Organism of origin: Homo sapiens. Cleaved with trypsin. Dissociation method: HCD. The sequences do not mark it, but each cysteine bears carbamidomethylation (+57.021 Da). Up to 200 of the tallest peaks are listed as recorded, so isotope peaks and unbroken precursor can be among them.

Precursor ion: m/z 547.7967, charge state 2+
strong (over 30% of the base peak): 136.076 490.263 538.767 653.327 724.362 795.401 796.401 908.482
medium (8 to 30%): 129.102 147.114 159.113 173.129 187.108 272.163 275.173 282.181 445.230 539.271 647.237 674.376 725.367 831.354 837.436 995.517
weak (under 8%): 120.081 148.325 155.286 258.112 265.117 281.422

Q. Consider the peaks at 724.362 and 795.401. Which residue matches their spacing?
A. A gap of 71.039 fits alanine (A), residue mass 71.037.

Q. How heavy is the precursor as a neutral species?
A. 1093.579 Da, where the mass equals 2 times (m/z − 1.00728).

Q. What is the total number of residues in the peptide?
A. Number of residues: 11.

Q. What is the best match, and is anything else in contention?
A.
* VSIAAYSQAGK [99%]

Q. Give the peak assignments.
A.
| m/z | ion |
|---|---|
| 795.401 | y8+ |
| 724.362 | y7+ |
| 136.076 | imm(Y) |
| 796.401 | y8+ M+1 |
| 653.327 | y6+ |
| 490.263 | y5+ |
| 908.482 | y9+ |
| 282.181 | b3-H2O+ |
| 725.367 | y7+ M+1 |
| 187.108 | b2+ |
| 995.517 | y10+ |
| 147.114 | y1+ |
| 159.113 | a2+ |
| 275.173 | y3+ |
| 272.163 | int(SIA) |
| 129.102 | y1-H2O+ |